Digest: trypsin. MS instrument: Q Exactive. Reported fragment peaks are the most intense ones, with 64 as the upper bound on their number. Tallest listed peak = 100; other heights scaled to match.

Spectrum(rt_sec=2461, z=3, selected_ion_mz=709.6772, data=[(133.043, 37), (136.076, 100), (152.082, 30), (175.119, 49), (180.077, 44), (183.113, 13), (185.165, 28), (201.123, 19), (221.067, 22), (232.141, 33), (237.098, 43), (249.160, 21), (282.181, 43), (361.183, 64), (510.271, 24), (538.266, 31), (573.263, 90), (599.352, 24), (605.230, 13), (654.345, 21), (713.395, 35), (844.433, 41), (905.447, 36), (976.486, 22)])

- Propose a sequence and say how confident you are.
  IRITDNMFC(cam)AGFKPDEGR, 99%

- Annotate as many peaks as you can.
  175.119 -> y1, 232.141 -> y2, 361.183 -> y3, 573.263 -> y5, 905.447 -> y8, 976.486 -> y9, 599.352 -> b5, 713.395 -> b6, 844.433 -> b7, 133.043 -> Imm-C(cam)

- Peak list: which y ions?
  y1, y2, y3, y5, y8 and y9.

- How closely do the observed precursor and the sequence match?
  Taking 709.6752 as the calculated m/z, the error equals +2.8 ppm.

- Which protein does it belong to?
  Prothrombin (F2, F7BFJ1), residues 542 to 559.

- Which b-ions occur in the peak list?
  b5, b6 and b7.